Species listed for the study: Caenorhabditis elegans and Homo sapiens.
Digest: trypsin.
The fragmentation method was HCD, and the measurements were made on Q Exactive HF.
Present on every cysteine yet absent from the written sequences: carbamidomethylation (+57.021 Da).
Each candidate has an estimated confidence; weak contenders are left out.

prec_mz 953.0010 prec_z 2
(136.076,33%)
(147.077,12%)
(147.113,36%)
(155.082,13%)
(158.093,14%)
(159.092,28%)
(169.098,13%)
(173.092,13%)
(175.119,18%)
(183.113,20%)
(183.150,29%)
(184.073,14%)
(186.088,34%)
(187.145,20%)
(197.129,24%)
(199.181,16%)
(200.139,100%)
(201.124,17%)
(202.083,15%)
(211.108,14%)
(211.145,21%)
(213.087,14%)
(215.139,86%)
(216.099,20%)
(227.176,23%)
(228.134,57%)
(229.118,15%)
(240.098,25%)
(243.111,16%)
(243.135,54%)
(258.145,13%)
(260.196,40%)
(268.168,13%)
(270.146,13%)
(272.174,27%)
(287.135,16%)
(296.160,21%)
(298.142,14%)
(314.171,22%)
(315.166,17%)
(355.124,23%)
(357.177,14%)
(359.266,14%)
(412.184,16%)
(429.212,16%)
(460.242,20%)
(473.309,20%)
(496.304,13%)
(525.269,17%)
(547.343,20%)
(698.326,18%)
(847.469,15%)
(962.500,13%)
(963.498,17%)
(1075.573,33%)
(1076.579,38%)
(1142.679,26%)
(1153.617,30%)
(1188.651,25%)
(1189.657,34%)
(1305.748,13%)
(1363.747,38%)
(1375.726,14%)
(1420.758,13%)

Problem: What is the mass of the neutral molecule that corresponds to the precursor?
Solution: Multiplying (m/z − 1.00728) by 2 gives a neutral mass of 1903.987 Da.

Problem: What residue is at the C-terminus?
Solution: K (lysine).

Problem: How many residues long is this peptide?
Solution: Residue count: 17.

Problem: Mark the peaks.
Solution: {"y1+": 147.113, "y2+": 260.196, "y3+": 359.266, "y4+": 473.309, "y11+": 1142.679, "y12+": 1305.748, "y13+": 1420.758, "b2+": 228.134, "b3+": 357.177, "b2-NH3+": 211.108, "a2+": 200.139, "int GSL": 258.145, "imm Y": 136.076}

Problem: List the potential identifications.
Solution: NIEQDYGSLEALVNVLK
Confidence in the match: almost certain, 99%
Also possible: none found
Probably mixed in: EIATNWIIDNWSTVLK, 2+, precursor 952.01. Ions: b2+ 243.135, b3+ 314.171, y5+ 547.343, y7+ 847.469, y8+ 962.500, y9+ 1075.573